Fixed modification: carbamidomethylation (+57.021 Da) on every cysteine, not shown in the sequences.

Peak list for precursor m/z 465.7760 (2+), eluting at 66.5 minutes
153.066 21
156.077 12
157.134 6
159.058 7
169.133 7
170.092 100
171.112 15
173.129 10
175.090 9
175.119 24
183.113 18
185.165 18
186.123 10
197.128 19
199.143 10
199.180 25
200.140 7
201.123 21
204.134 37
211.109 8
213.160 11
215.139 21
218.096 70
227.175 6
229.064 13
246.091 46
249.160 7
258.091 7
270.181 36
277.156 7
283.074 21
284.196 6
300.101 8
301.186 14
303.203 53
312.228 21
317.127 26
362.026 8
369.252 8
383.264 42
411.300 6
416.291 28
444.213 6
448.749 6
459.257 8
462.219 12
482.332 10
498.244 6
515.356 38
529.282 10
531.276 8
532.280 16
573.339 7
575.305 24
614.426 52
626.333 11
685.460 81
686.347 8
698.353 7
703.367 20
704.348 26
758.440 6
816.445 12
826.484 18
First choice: NMAVVIVGK (99%)
Mods: none | Calculated monoisotopic mass: 929.5368 Da | Error: +0.7 ppm | Matched intensity: 47% | Cleavages seen: 6 of 8 | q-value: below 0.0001 | Protein match: Processing protease (mpp, O67308) | Position in protein: 202-210 | Species: Aquifex aeolicus
Assignments: 685.460: y(7) | 218.096: a(2) | 303.203: y(3) | 614.426: y(6) | 246.091: b(2) | 383.264: int AVVI | 515.356: y(5) | 204.134: y(2) | 270.181: int AVV | 416.291: y(4) | 317.127: b(3) | 312.228: int VVI | 229.064: b(2)-NH3 | 186.123: y(2)-H2O | 300.101: b(3)-NH3 | 369.252: int VIVG | 411.300: int VVIV | 498.244: b(5)-NH3

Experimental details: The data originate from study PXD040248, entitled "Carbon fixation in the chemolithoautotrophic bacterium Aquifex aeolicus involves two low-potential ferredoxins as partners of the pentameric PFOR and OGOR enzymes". Species of origin: Aquifex aeolicus. Sample conditions: strain: VF5; material: cells; medium: SME mineral medium with thiosulfate under H2/CO2; time: late exponential phase; extract: total protein extract (5% SDS), S-Trap digestion. The digesting enzyme was trypsin. Instrument: Q Exactive; fragmentation: HCD.